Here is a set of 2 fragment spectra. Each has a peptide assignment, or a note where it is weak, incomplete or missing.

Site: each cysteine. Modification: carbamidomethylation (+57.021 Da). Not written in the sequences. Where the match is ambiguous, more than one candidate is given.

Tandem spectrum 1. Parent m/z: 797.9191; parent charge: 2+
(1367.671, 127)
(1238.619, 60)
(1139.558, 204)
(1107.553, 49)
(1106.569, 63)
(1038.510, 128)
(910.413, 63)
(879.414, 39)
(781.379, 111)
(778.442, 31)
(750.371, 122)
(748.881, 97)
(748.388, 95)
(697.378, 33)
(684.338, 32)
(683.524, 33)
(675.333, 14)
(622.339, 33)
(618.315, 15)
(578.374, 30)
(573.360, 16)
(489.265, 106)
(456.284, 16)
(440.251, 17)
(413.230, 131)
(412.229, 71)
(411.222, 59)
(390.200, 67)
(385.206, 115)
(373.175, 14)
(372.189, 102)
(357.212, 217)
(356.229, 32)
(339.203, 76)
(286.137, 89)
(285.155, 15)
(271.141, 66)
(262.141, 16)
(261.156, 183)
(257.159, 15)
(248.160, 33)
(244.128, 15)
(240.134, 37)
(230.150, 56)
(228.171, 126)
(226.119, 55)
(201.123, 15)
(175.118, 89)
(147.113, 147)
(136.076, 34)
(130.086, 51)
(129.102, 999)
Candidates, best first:
- VKEVTKEYEVQN(deam)K (0.75)
- VKEVTKEYEVQ(deam)NK (0.25)
Positional isomers that this scan does not fully resolve.
From protein: Heat shock protein 83-1 (LMXM_32_0312, E9B3L2)
Peak annotations, taking the likeliest candidate:
m/z 129.102: y1-18
m/z 357.212: b3
m/z 1139.558: y9
m/z 147.113: y1
m/z 1038.510: y8
m/z 1367.671: y11
m/z 228.171: b2
m/z 781.379: y6
m/z 489.265: y4
m/z 372.189: y3-18
m/z 748.388: y12(2+)
m/z 339.203: b3-18
m/z 390.200: y3
m/z 1106.569: b9
m/z 910.413: y7
m/z 1238.619: y10
m/z 130.086: y1-17
m/z 136.076: Imm-Y
m/z 684.338: y11(2+)
m/z 262.141: y2
m/z 456.284: b4
m/z 618.315: y5
m/z 244.128: y2-18
m/z 675.333: y11-18(2+)
m/z 373.175: y3-17

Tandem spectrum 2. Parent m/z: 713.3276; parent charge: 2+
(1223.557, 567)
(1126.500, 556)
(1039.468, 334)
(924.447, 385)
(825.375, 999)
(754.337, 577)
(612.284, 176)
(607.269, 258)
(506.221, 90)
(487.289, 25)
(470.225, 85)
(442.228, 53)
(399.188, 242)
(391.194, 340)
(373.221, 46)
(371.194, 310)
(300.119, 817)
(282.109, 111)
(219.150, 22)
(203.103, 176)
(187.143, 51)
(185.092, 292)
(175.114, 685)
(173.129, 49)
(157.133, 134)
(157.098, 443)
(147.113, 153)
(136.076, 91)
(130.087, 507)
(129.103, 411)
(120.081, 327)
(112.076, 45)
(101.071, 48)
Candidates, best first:
- TTPSDVAFTDSER (0.75)
Peak annotations:
m/z 825.375: y7
m/z 300.119: int. PSD
m/z 754.337: y6
m/z 1223.557: y11
m/z 1126.500: y10
m/z 924.447: y8
m/z 391.194: y3
m/z 1039.468: y9
m/z 120.081: Imm-F
m/z 185.092: b2-18
m/z 607.269: y5
m/z 399.188: int. PSDV
m/z 203.103: b2
m/z 612.284: y11(2+)
m/z 282.109: int. PSD-18
m/z 506.221: y4
m/z 470.225: int. PSDVA

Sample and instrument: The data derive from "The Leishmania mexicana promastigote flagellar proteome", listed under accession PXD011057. Species sampled: Leishmania mexicana MHOM/GT/2001/U1103. Calcium shock and shearing, sucrose gradient centrifugation, 1% octylglucoside soluble/insoluble split; SDS-PAGE lanes cut into eight gel slices, TCEP/iodoacetamide, PNGase F deglycosylation, trypsin digestion, C18 desalting; Ultimate 3000 RSLCnano coupled to Q Exactive Orbitrap. Recorded for this sample: run type: fraction series; time: promastigote stage; material: deflagellated cell bodies; extract: detergent-soluble (1% octylglucoside supernatant); fraction: gel slice 3. Enzyme: trypsin. Instrument = Q Exactive.